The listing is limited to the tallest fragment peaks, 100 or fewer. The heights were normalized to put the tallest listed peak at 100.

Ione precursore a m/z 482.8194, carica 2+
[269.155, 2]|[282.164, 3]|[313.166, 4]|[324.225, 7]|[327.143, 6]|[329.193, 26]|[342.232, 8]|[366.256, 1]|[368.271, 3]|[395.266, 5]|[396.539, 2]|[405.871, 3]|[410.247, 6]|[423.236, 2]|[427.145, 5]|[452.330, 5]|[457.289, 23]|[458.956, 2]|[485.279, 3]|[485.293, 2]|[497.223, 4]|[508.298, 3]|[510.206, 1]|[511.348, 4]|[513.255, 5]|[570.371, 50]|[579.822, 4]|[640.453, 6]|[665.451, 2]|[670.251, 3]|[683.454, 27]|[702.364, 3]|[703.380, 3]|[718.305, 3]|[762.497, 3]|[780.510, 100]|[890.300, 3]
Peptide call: ALPLLKPGR [99%]
Elemental formula: C45H81N13O10 | Theoretical neutral mass: 963.6229 Da | Explained intensity: 72% | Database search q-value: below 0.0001 | Species: Caulobacter vibrioides
Peak annotations:
ion	m/z
int(LPL)	324.225
y3+	329.193
y6++	342.232
b4+	395.266
y4+	457.289
y5+	570.371
y6+	683.454
y7+	780.510

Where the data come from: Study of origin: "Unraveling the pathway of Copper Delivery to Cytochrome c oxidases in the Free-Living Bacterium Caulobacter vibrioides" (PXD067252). Biological source: Caulobacter vibrioides NA1000. Sample conditions: strain: NA1000; material: whole cells. The protein sample was treated with trypsin for digestion. Measured on timsTOF Pro.